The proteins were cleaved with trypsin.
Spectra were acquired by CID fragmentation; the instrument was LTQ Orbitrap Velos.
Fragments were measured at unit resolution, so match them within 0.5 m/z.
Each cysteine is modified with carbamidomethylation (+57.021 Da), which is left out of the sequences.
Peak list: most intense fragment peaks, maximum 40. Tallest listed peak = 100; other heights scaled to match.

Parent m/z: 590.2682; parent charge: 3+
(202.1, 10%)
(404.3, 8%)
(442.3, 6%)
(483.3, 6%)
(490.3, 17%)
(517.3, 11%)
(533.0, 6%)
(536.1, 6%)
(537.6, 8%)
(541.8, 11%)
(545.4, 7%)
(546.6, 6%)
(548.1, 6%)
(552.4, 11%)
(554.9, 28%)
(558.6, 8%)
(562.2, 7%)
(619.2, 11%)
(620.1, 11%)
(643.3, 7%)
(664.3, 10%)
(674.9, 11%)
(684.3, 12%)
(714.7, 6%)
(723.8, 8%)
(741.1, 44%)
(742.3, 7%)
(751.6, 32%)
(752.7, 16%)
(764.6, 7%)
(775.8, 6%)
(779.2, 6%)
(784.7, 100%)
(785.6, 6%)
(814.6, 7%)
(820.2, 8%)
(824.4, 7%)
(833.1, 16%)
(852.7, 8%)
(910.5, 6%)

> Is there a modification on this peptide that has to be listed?
Yes, namely a heavy SILAC label on R17.

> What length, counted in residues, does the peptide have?
The peptide has 17 residues.

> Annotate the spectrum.
y4 490.3, y6 +SS 664.3, y7 +S 751.6, y11++ 554.9, y12++ +E 619.2, y14++ +DQ 741.1, y15++ +S 784.7, y16+++ +S 552.4, b2 +NS 202.1, b6-H2O 643.3, y10-H2O++ or y15-H2O+++ 517.3, y7 isotope 752.7

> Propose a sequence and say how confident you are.
NSSDQEGNSVSSSPAHR(+10)
Assignment confidence: 99%

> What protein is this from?
MAX gene-associated protein (Mga, A2AWL7), residues 275 to 291.

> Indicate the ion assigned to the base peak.
m/z 784.7 is labelled y15++, which refers to the last 15 residues (SDQEGNSVSSSPAHR), charge 2+.

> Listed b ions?
b2.